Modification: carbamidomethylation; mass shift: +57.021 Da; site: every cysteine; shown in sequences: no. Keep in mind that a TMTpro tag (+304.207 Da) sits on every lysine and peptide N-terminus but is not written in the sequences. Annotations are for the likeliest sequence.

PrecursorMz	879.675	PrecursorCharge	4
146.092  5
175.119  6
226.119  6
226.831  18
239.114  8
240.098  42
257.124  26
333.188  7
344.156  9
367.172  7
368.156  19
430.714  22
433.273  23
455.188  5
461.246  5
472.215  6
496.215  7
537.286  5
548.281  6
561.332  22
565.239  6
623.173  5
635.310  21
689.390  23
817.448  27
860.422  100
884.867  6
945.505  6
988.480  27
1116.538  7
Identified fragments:
y8: 860.422
y9: 988.480
b4: 817.448
internal QQ: 257.124
b3: 689.390
b1: 433.273
y8++: 430.714
b2: 561.332
y6: 635.310
internal QQS: 344.156
y3: 333.188
y10: 1116.538
internal QP: 226.119
internal QQQS: 472.215
y1: 175.119
b5: 945.505
y5: 548.281
y4: 461.246
What it could be: {"QQQQQQQQQQSQQQSQQQQPQSSQGTR": "99%"}
Molecular formula: C132[13C]7H228N50[15N]2O55; Cleavages seen: 13 of 26; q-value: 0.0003; Protein: Protein kinase C binding protein 1 (Zmynd8, Q80Y82); Protein positions: 870-896

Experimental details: organism=Mus musculus. E15.5 ventricular samples prepared and TMTpro 16-plex labelled with the EasyPep mini MS sample prep kit; LC-MS/MS on a Q Exactive HF; Proteome Discoverer 2.2 search against UniProt at 5% FDR. Protease: trypsin. The mass spectrometer was Q Exactive HF.